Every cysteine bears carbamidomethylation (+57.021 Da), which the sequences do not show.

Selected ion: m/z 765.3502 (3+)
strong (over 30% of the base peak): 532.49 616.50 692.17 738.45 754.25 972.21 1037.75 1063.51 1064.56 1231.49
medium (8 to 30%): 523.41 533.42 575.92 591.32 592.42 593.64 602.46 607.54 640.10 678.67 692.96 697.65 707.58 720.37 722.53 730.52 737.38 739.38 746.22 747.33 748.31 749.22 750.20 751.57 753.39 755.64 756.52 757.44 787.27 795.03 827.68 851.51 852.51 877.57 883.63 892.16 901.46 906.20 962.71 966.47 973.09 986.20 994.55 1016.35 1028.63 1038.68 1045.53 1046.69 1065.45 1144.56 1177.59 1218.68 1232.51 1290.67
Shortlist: {"GYMCELFDKSPDLFEDSLK": "99%"}
Modifications: only the fixed ones | Elemental formula: C102H152N22O34S2 | Calculated mass: 2293.0283 Da | Matched intensity: 59% | Bonds covered: 12 of 18 | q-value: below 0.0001
Assigned peaks: 532.49 (y9++); 575.92 (y10++); 591.32 (y5); 592.42 (y5 13C); 616.50 (b10++); 640.10 (y11++); 692.17 (y17+++); 720.37 (y6-H2O); 722.53 (b12++); 738.45 (y6); 739.38 (y6 13C); 754.25 (b6); 827.68 (y14++); 851.51 (y7); 892.16 (y15++); 966.47 (y8); 972.21 (y16++); 1016.35 (b8); 1037.75 (y17++); 1063.51 (y9); 1064.56 (y9 13C); 1144.56 (b9); 1231.49 (b10); 1232.51 (b10 13C)

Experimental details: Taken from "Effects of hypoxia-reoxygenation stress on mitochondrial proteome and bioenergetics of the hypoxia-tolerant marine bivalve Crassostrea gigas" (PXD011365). The sample derives from Magallana gigas. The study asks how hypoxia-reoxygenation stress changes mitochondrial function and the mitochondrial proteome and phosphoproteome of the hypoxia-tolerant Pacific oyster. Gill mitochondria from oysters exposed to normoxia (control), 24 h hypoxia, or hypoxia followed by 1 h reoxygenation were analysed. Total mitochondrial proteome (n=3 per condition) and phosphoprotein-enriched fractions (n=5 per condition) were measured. Sample details: material: gill mitochondria; extract: phosphoprotein-enriched mitochondrial proteins. Digested with trypsin. Fragments were measured at unit resolution, so match them within 0.5 m/z.